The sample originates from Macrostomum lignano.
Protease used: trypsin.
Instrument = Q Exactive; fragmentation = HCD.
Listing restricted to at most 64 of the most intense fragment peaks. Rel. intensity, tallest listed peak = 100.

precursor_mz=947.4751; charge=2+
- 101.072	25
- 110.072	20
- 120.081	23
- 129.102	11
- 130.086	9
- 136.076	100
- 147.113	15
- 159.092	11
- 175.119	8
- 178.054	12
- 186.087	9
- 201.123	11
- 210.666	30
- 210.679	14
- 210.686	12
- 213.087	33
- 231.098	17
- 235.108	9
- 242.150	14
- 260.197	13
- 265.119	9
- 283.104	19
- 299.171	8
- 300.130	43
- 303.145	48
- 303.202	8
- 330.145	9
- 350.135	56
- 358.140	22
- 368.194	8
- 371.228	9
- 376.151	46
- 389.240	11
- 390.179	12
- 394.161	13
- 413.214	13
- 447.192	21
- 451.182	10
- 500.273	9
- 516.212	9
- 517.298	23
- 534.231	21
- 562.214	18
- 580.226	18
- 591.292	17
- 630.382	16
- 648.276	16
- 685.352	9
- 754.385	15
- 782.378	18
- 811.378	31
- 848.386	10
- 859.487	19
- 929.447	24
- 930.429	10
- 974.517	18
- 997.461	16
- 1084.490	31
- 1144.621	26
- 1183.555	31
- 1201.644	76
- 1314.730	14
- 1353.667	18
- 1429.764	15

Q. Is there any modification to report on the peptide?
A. Negative.

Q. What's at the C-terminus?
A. K (lysine).

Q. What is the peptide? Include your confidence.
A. ETYADIGGLDTQIQEIK
How sure: high, 99%

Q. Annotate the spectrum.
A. 101.072 is Q immonium; 129.102 is y1-H2O+; 130.086 is y1-NH3+; 136.076 is Y immonium; 147.113 is y1+; 213.087 is b2-H2O+; 231.098 is b2+; 235.108 is int YA; 242.150 is int QI; 260.197 is y2+; 265.119 is int TY; 350.135 is int YAD; 371.228 is y3-H2O+; 376.151 is b3-H2O+; 389.240 is y3+; 394.161 is b3+; 447.192 is b4-H2O+; 451.182 is int TYAD; 500.273 is y4-NH3+; 517.298 is y4+; 562.214 is b5-H2O+; 580.226 is b5+; 630.382 is y5+; 859.487 is y7+; 974.517 is y8+; 1144.621 is y10+; 1201.644 is y11+; 1314.730 is y12+; 1429.764 is y13+